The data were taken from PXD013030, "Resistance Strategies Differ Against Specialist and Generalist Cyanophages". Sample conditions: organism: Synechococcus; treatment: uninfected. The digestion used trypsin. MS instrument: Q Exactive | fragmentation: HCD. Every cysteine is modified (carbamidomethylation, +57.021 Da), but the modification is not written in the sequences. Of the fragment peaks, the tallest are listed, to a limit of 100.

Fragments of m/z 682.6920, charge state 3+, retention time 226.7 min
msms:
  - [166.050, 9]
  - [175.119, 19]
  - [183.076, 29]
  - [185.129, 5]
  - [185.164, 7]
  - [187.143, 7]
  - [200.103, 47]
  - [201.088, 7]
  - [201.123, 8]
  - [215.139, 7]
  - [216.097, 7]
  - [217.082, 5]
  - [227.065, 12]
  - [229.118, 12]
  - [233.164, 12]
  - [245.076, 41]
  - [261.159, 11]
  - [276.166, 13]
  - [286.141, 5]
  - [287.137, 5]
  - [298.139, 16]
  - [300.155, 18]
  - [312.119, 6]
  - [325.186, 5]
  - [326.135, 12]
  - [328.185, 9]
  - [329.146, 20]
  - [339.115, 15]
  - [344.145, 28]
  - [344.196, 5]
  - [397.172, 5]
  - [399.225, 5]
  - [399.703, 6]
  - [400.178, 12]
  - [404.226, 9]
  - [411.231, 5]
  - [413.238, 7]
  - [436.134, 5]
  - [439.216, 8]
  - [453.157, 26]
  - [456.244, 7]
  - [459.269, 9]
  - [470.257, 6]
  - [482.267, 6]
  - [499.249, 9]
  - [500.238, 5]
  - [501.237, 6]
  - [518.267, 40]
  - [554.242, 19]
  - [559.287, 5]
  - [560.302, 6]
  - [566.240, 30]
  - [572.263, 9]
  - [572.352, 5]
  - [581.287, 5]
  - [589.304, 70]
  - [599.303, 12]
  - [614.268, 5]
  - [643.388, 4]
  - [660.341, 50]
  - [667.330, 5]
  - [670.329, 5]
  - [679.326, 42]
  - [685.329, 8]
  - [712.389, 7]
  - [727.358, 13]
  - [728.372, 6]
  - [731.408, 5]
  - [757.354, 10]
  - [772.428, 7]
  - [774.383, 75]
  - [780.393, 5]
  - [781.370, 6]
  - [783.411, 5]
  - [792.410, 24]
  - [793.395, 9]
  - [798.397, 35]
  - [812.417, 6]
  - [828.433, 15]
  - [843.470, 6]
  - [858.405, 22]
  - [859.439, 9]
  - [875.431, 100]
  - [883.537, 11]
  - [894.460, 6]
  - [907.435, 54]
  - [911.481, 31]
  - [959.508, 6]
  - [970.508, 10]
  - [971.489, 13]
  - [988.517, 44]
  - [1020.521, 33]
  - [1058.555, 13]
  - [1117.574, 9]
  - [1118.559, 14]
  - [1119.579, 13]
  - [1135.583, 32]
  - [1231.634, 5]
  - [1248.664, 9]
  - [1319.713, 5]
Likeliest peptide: AQEAVDLALFLTNAANQTR [99%]
Mods: none | Precursor mass error: +0.0 ppm | Intensity explained: 60% | Cleavages seen: 16 of 18 | Precursor neutral mass: 2045.054 Da | Residues whose order the peaks leave open: A1-Q2, D6-L7
Fragment assignments:
  175.119 y1
  276.166 y2
  404.226 y3
  518.267 y4
  589.304 y5
  660.341 y6
  774.383 y7
  875.431 y8
  988.517 y9
  1135.583 y10
  1248.664 y11
  1319.713 y12
  200.103 b2
  329.146 b3
  400.178 b4
  499.249 b5
  727.358 b7
  798.397 b8
  911.481 b9
  1058.555 b10
  501.237 y4-17
  757.354 y7-17
  858.405 y8-17
  970.508 y9-18
  971.489 y9-17
  1117.574 y10-18
  1118.559 y10-17
  559.287 y10-18^2
  1231.634 y11-17
  183.076 b2-17
  312.119 b3-17
  780.393 b8-18
  781.370 b8-17
  894.460 b9-17
  185.129 internal-LA
  187.143 internal-LT-28
  201.088 internal-EA
  201.123 internal-DL-28
  215.139 internal-LT
  216.097 internal-TN
  229.118 internal-DL
  233.164 internal-LF-28
  261.159 internal-LF
  286.141 internal-AVD
  287.137 internal-TNA
  300.155 internal-EAV
  328.185 internal-VDL
  399.225 internal-AVDL
  413.238 internal-DLAL
Probably mixed in: LLLEPVQPVDVAEAIGNLR, charge 3, m/z 682.72; its peaks: y4 459.269, y5 572.352, y6 643.388, y7 772.428, y8 843.470